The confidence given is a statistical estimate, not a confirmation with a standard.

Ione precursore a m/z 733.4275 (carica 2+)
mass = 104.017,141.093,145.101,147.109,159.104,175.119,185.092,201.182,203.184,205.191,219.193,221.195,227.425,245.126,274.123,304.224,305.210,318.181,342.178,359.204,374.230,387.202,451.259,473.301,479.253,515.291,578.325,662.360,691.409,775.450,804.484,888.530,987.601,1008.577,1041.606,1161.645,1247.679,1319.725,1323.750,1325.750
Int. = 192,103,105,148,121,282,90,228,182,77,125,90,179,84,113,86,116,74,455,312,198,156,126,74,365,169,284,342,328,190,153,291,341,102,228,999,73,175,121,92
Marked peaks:
| m/z | ion |
|---|---|
| 175.12 | y1 +R |
| 359.20 | y3 +PS |
| 515.29 | y5 +GV |
| 662.36 | y6 +F |
| 775.45 | y7 +I |
| 888.53 | y8 +L |
| 987.60 | y9 +V |
| 479.25 | b1 +[+304.2054]-C[+71.0371] |
| 578.33 | b2 +V |
| 691.41 | b3 +L |
| 804.48 | b4 +I |
| 1008.58 | b6 +FG |
| 245.13 | y2-NH3 |
| 342.18 | y3-NH3 |
| 451.26 | a1 |
| 185.09 | int PS |
| 318.18 | int IFG |
| 305.21 | intact tag |
Ranking:
1) [+304.2054]-C[+71.0371]VLIFGVPSR 90%
PTMs: an iTRAQ 8-plex tag on the N-terminus and propionamide on C1
Calculated mass: 1464.8430 Da
Explained intensity: 51%
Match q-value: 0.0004

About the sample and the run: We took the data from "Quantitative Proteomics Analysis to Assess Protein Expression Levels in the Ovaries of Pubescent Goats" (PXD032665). Species: Capra hircus. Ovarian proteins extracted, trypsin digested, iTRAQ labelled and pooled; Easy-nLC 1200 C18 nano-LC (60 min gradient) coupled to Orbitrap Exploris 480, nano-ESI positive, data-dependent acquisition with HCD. The proteins underwent trypsin digestion.